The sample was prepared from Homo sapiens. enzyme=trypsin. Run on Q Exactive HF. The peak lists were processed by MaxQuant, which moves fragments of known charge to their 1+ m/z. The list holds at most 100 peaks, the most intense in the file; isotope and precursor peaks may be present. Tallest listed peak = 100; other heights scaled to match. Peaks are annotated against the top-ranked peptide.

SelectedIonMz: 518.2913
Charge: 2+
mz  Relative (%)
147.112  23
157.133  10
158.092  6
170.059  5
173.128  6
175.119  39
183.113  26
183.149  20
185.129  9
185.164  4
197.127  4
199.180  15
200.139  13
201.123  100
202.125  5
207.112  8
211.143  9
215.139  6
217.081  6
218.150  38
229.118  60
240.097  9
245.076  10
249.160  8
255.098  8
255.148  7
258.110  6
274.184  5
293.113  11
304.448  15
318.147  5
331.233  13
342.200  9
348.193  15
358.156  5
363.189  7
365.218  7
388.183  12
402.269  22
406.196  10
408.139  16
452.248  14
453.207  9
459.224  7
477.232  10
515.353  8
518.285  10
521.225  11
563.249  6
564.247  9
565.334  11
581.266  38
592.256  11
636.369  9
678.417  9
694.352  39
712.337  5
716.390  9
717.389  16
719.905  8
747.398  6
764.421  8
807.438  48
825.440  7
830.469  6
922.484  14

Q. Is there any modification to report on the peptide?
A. No modification to report.

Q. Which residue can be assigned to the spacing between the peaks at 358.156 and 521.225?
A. The spacing comes out at 163.069. That corresponds to tyrosine (Y), residue mass 163.063.

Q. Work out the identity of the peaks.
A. y1 +K 147.112; y2 +A 218.150; y3 +I 331.233; y4 +A 402.269; y5 +I 515.353; y6 +Y 678.417; y8 +DE 922.484; b2 +LD 229.118; b3 +E 358.156; b4 +Y 521.225; y2-H2O 200.139; a2 201.123; p²⁺ 518.285; int(YIA) 348.193; int(EYI-H2O) 388.183; int(EYI) 406.196; int(DEY) 408.139; int(EYIA) 477.232; a2 iso1 202.125

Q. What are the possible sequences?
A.
1. LDEYIAIAK (0.99)

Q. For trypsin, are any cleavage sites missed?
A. No missed cleavages.

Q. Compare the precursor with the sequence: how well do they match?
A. Using the theoretical m/z of 518.2897, one obtains an error of +3.1 ppm.